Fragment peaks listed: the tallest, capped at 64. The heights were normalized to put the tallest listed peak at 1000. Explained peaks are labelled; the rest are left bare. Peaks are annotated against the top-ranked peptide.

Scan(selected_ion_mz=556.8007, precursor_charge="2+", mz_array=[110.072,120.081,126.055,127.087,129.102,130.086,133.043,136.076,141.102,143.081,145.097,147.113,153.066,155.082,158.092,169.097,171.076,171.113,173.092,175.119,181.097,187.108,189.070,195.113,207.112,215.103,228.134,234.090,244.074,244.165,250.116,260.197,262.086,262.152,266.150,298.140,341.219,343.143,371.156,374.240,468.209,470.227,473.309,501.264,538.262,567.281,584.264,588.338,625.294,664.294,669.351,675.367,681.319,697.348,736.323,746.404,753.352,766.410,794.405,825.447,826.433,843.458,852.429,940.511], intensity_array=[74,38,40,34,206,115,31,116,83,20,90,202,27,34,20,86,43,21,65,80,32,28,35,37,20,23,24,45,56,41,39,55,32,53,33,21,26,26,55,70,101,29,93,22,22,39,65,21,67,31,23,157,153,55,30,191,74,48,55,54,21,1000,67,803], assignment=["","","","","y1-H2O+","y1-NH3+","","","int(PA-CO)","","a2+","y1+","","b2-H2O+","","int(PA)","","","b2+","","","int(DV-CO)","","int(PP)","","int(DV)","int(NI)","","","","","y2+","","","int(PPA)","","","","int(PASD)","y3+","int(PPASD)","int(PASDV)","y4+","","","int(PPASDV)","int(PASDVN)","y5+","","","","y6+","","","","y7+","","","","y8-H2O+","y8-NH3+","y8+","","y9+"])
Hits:
- ATPPASDVNIK 0.99
Error: -0.4 ppm | Explained intensity: 70% | Source protein: SFRICE_010831 (SFRICE_010831, A0A2H1V8U8) | Residues: 595-605 | Organism: Spodoptera frugiperda | Measured neutral mass: 1111.587 Da | Order taken from the database: A1-T2

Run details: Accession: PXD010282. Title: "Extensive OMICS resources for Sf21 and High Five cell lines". Species in the dataset: Spodoptera frugiperda and Trichoplusia ni. Sample conditions: strain: Sf21; material: cells; extract: tryptic peptides, high pH reversed-phase prefractionated; method: MaxQuant Andromeda peak list, HCD FTMS. The protease here was trypsin. Fragments with a clear isotope pattern were recalculated as singly charged ions.